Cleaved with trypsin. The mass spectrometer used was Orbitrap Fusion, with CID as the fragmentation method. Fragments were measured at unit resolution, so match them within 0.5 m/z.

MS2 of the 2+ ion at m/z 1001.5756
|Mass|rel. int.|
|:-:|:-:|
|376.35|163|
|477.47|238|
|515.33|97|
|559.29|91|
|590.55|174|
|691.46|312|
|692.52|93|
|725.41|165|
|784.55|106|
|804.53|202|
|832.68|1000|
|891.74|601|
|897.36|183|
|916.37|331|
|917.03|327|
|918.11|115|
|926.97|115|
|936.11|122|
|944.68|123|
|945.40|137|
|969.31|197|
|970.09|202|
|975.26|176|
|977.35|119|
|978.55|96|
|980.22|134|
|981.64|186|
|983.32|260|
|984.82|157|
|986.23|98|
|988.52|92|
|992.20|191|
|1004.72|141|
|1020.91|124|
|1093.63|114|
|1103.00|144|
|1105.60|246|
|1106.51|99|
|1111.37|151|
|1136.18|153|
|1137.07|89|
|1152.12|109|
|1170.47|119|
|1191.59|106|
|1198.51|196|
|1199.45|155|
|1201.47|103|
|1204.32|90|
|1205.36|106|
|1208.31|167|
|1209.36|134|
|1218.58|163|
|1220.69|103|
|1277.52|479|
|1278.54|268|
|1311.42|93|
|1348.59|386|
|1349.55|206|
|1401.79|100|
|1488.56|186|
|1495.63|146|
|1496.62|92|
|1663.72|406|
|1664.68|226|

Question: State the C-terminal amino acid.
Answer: The residue is lysine (K).

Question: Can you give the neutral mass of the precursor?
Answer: With 1.00728 as the proton mass, (m/z − 1.00728) × 2 = 2001.137 Da.

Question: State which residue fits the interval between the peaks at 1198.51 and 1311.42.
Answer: A gap of 112.91 fits leucine or isoleucine (L/I), residue mass 113.08.

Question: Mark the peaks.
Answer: 376.35 [y1 +K[TMT6plex]], 477.47 [y2 +T], 590.55 [y3 +I], 691.46 [y4 +T], 804.53 [y5 +L], 891.74 [y6 +S], 1004.72 [y7 +I], 1105.60 [y8 +T], 1220.69 [y9 +D], 1277.52 [y10 +G], 1348.59 [y11 +A], 1495.63 [y12 +F], 1663.72 [y14 +PA], 832.68 [y14^2+], 916.37 [y16^2+ +PA], 725.41 [b8], 897.36 [b10 +GD], 1111.37 [b12 +TI], 1198.51 [b13 +S], 1311.42 [b14 +L], 1093.63 [b12-H2O], 692.52 [y4 iso1], 1106.51 [y8 iso1], 1199.45 [b13 iso1], 1278.54 [y10 iso1], 1349.55 [y11 iso1], 1496.62 [y12 iso1], 1664.68 [y14 iso1]

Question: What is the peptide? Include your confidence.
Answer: IGPAPAFAGDTISLTITK[TMT6plex]
Posterior probability: 99%